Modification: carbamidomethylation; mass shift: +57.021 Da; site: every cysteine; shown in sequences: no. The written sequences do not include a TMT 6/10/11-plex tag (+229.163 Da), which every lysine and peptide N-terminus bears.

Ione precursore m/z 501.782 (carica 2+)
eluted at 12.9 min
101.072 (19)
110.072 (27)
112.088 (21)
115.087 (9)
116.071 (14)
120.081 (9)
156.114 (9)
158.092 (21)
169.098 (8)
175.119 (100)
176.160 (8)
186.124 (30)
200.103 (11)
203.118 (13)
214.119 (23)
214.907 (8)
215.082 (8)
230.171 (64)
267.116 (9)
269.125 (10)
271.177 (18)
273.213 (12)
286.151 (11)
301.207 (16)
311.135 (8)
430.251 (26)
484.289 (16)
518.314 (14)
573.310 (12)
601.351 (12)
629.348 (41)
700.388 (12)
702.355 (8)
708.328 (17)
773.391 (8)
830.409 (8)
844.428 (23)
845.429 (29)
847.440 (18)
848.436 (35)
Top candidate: AEAQAQR, probability 99%
Modified residues: only the fixed ones; Chemical formula: C38[13C]4H72N13[15N]O14; Matched intensity: 49%; Precursor neutral mass: 1001.549 Da; Order not fixed by the main ion series: A3-Q4
Labelled peaks: imm. Q 101.072, imm. R-NH3 112.088, y_1-NH3 158.092, y_1 175.119, cleaved tag 230.171, a_1 273.213, y_2-NH3 286.151, b_1 301.207, b_2 430.251, y_5 573.310, a_4 601.351, b_4 629.348, b_5 700.388, y_6 702.355

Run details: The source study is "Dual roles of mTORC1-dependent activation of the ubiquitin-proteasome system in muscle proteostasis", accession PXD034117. Organism(s): Mus musculus. Proteolysis was carried out with trypsin. The peptides were measured on Q Exactive HF.